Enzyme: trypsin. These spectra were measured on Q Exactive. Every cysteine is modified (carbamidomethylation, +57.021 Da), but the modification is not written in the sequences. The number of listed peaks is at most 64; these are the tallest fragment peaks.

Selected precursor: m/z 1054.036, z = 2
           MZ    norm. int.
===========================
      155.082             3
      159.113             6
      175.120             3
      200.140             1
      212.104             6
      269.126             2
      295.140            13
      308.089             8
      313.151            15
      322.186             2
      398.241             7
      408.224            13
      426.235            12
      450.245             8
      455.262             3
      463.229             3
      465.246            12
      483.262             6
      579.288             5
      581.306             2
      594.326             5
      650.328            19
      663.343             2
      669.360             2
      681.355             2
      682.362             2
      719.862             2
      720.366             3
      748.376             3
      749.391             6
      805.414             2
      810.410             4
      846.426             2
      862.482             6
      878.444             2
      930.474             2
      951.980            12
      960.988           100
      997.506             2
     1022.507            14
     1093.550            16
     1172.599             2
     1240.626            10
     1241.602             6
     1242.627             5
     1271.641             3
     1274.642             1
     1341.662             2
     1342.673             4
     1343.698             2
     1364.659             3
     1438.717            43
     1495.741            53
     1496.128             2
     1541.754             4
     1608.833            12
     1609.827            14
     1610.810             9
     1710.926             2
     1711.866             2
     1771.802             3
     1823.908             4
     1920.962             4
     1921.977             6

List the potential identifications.
#1 SVPGGTLGPTFACLVAEQFR	99%

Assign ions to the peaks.
y18^2+ (960.988) | y13 (1495.741) | y12 (1438.717) | y5 (650.328) | y9 (1093.550) | internal-PGGT (313.151) | y14 iso1 (1609.827) | y8 (1022.507) | y18-H2O^2+ (951.980) | internal-PGGTL (426.235) | y14 (1608.833) | y10 (1240.626) | y3 (450.245) | y6 (749.391) | internal-PGG (212.104) | y7 (862.482) | a2 (159.113) | y18 iso1 (1921.977) | y4 (579.288) | b7-H2O (594.326) | y18 (1920.962) | y17 (1823.908) | internal-PG (155.082) | y13^2+ (748.376) | y1 (175.120) | y2 (322.186) | b8 (669.360) | y11 (1341.662) | y12^2+ (719.862) | y15-H2O^2+ (846.426)

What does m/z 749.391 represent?
Peak m/z 749.391 -> y6: the last 6 residues (VAEQFR), charge 1+.

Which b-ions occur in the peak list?
b8.